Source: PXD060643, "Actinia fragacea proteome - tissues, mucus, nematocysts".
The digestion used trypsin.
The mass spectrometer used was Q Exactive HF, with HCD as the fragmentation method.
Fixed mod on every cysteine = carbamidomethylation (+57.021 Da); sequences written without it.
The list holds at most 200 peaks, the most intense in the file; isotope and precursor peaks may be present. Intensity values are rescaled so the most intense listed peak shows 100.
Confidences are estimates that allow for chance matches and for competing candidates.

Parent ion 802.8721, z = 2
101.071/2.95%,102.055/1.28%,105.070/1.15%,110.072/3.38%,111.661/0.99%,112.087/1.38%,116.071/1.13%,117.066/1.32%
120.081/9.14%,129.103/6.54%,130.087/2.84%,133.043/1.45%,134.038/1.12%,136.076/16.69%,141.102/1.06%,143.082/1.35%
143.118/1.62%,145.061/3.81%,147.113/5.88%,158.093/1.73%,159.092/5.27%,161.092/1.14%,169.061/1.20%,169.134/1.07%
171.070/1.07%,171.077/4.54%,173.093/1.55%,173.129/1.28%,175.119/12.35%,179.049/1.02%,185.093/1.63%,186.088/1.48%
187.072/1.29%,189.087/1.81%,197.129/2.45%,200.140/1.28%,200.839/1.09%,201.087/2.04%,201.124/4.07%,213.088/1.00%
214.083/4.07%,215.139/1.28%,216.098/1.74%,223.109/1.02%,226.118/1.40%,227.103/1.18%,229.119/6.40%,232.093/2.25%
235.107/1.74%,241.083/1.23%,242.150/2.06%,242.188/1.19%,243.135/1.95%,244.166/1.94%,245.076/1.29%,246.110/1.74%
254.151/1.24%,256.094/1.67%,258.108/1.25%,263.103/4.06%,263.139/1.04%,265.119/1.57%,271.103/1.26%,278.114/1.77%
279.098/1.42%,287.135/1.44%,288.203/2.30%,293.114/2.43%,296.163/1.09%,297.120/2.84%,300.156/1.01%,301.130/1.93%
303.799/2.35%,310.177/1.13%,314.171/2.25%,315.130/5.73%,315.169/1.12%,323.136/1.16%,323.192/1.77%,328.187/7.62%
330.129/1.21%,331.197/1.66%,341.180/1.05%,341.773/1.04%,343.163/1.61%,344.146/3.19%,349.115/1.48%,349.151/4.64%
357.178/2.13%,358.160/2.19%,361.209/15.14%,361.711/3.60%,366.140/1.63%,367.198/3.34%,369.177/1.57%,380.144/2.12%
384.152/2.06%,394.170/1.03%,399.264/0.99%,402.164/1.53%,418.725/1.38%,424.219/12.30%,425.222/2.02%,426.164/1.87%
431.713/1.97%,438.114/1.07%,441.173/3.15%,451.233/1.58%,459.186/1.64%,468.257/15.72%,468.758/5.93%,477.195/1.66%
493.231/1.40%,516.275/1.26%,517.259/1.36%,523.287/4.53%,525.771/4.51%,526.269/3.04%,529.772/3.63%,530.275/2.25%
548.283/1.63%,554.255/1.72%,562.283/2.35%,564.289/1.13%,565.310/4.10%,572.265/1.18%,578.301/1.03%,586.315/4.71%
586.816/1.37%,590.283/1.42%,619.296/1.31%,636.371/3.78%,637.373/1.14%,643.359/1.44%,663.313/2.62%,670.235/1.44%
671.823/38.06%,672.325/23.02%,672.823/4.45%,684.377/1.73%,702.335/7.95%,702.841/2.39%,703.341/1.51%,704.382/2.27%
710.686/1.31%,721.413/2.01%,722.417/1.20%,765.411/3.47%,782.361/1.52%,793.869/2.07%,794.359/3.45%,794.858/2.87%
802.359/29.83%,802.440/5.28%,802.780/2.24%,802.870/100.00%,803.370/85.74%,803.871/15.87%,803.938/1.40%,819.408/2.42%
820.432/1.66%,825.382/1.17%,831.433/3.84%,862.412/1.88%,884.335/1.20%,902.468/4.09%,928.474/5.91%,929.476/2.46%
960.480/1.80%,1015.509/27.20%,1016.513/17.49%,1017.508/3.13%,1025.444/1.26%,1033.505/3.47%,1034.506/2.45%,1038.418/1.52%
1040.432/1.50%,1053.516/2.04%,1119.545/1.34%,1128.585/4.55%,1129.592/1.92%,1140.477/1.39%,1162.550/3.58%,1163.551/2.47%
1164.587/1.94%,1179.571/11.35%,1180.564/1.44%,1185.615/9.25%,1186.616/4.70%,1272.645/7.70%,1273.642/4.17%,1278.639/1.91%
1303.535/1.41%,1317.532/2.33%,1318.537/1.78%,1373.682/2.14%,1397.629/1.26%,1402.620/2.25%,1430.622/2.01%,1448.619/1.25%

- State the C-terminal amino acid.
  Arginine, i.e. R.

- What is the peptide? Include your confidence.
  FDYEDVDRYNLR
Match confidence: near certain, 99%
Alternatives: none close

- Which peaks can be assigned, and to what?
  802.870	parent(2+)
803.370	parent(2+) iso1
671.823	y10(2+)
672.325	y10(2+) iso1
136.076	immonium Y
803.871	parent(2+) iso2
468.257	y7(2+)
175.119	y1
1179.571	y9
120.081	immonium F
468.758	y7(2+) iso1
525.771	y8(2+)
672.823	y10(2+) iso2
565.310	y4
263.103	b2
1162.550	y9-17
1033.505	y8-17
794.359	parent-17(2+)
344.146	internal EDV
526.269	y8(2+) iso1
794.858	parent-17(2+) iso1
663.313	y10-17(2+)
1163.551	y9-17 iso1
1034.506	y8-17 iso1
819.408	y6-17
1317.532	b10
288.203	y2
704.382	y5-17
1402.620	a11
793.869	parent-18(2+)
1430.622	b11
721.413	y5
426.164	b3
1318.537	b10 iso1
235.107	a2
158.093	y1-17
548.283	y4-17
1040.432	b8
670.235	b5
1180.564	y9 iso1
112.087	immonium R-17
418.725	y6(2+)
517.259	y8-17(2+)
102.055	immonium E
330.129	internal DVD
884.335	b7
722.417	y5 iso1

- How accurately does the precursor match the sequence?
  Computed m/z 802.8706, giving +1.8 ppm error.

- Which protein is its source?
  Protocadherin-like protein (LOC116305383, A0A6P8IZC5, Actinia tenebrosa), residues 729 to 740.

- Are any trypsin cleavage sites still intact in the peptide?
  Number missed: 1, directly after R8.

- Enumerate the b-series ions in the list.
  b2, b3, b5, b7, b8, b10 and b11.